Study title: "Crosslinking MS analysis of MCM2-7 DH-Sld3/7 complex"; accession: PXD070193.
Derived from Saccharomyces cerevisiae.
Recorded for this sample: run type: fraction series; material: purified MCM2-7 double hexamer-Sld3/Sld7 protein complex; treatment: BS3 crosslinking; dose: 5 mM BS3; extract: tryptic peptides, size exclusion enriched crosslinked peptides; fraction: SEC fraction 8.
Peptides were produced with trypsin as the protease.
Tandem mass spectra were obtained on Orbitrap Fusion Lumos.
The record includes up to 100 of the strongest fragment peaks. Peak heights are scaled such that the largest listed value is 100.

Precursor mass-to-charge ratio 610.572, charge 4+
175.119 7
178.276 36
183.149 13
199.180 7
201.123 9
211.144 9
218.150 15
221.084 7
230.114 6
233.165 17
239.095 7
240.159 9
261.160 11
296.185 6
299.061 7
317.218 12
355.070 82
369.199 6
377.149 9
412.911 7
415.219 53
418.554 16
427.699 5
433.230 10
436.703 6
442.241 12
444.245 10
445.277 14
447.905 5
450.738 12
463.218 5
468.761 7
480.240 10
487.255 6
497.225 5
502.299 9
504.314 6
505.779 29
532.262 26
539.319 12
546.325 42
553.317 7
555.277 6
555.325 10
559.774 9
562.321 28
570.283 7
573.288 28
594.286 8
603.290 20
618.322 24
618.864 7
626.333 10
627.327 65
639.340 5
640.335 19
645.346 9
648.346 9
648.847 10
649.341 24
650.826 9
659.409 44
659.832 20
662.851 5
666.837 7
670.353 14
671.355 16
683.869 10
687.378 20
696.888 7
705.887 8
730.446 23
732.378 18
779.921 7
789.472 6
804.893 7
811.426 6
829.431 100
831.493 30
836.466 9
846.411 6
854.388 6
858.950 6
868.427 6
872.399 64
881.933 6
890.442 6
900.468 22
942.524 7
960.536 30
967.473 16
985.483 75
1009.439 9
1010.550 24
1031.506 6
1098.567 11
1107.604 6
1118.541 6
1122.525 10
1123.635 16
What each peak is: no assignments
Candidate: unassigned
Precursor neutral mass: 2438.259 Da